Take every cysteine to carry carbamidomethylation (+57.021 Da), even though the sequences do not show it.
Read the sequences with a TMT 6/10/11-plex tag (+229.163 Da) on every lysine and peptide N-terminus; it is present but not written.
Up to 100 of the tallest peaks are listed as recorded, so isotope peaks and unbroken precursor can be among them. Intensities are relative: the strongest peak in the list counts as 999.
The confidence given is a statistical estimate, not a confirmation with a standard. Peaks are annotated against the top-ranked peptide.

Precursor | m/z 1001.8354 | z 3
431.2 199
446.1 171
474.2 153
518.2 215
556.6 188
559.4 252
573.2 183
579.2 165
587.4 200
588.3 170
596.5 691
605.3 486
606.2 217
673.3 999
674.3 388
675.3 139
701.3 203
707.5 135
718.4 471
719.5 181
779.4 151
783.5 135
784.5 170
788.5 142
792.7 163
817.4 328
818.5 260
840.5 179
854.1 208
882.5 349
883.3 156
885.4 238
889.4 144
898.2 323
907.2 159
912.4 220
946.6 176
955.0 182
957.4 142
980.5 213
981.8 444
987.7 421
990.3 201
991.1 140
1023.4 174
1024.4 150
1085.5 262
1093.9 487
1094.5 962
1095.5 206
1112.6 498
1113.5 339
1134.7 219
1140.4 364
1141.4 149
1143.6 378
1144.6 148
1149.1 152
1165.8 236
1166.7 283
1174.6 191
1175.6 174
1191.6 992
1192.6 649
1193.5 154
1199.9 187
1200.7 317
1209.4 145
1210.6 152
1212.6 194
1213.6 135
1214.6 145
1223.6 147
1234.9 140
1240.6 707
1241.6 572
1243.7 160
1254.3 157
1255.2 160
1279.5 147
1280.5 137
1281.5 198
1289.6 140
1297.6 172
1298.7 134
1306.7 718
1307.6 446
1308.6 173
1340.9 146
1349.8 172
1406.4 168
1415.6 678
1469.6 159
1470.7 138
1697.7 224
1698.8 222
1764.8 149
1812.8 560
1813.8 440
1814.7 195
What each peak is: 431.2 -> y3; 446.1 -> b2; 474.2 -> y12^3; 518.2 -> y4; 559.4 -> b3; 596.5 -> y10^2; 605.3 -> y5; 606.2 -> y5 M+1; 673.3 -> b4; 674.3 -> b4 M+1; 718.4 -> y6; 719.5 -> y6 M+1; 817.4 -> y7; 840.5 -> b14-H2O^2; 854.1 -> y15^2; 882.5 -> y16^2; 885.4 -> b6; 898.2 -> b15-H2O^2; 907.2 -> b15^2; 946.6 -> y17^2 or b16-H2O^2; 980.5 -> y8; 1093.9 -> b18^2; 1094.5 -> y9; 1112.6 -> b8; 1113.5 -> b8 M+1; 1134.7 -> b19-H2O^2; 1143.6 -> b19^2; 1174.6 -> y10-NH3; 1175.6 -> y10-NH3 M+1; 1191.6 -> y10; 1192.6 -> y10 M+1; 1212.6 -> a9; 1240.6 -> b9; 1241.6 -> b9 M+1; 1243.7 -> b21^2; 1289.6 -> y11-NH3; 1297.6 -> b10; 1298.7 -> b10 M+1; 1306.7 -> y11; 1307.6 -> y11 M+1; 1415.6 -> b24^2; 1469.6 -> b12; 1470.7 -> b12 M+1; 1697.7 -> b14; 1698.8 -> b14 M+1; 1812.8 -> b15; 1813.8 -> b15 M+1
Assignment: TDLNPDNLQGGDDLDPNYVLSSR(cit)VR, probability 0.85
Chemical formula: C124[13C]4H204N35[15N]O47
Precursor error: +2.0 ppm
Explained intensity: 63%
Cleavages seen: 19 of 24
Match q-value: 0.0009
Protein's organism: Homo sapiens
Precursor neutral mass: 3002.484 Da
Order taken from the database: T1-D2, P5-D6, N7-L8, G11-D12, R23-V24

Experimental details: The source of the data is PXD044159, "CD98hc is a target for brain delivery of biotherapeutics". Source organism: Homo sapiens. Cleaved with trypsin. Acquired on Orbitrap Fusion with CID. Low-resolution MS/MS; allow 0.5 m/z on fragment masses.